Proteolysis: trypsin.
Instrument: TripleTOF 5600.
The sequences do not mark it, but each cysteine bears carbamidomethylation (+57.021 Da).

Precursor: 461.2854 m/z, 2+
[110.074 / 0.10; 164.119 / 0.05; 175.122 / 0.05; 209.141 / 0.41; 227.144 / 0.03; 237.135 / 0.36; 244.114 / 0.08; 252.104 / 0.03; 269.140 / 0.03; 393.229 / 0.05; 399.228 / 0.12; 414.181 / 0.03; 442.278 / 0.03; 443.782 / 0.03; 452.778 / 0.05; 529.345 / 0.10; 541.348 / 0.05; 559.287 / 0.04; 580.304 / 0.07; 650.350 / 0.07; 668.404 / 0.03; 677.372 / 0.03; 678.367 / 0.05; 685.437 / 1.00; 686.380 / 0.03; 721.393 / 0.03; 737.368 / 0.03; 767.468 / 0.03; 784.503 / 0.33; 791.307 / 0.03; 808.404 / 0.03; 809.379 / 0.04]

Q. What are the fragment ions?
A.
y1 175.122
y4 529.345
y6 685.437
y7 784.503
b2 237.135
b4 393.229
y3-NH3 399.228
y6-NH3 668.404
y7-NH3 767.468
a2 209.141
parent-NH3²⁺ 452.778
imm. H 110.074

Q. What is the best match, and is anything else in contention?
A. HVGVILQR [0.95]